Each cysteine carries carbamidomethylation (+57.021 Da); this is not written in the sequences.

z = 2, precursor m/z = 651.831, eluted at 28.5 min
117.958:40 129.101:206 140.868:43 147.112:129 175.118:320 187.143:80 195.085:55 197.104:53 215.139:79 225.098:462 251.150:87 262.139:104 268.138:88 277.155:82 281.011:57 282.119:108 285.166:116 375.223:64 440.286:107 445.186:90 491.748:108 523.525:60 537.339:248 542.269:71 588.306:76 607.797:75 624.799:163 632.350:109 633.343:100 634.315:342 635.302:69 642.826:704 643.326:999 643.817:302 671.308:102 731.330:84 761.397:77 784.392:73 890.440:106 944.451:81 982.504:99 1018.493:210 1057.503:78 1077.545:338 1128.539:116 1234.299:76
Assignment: QRQEELCLAR (99%)
Molecular formula: C52H91N19O18S; Calculated mass: 1301.6510 Da; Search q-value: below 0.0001; Protein match: Retinol-binding protein 4 (RBP4, P02753); Organism: Homo sapiens; Observed mass: 1301.647 Da
Fragment ions:
175.118	y1
268.138	b2-NH3
285.166	b2
542.269	b4
632.350	y5
642.826	precursor-H2O++
643.326	precursor-NH3++
671.308	b5
761.397	y6
784.392	b6
890.440	y7
1018.493	y8
1057.503	b8
1128.539	b9

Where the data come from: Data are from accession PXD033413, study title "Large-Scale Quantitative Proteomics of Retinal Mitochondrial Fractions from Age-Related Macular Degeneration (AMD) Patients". The biological source of the sample is Homo sapiens. Sample details: material: retinal pigment epithelium, organelle-enriched fraction; clinical group: no AMD (Minnesota Grading System stage 1). Digested with trypsin. MS used: Orbitrap Fusion Lumos.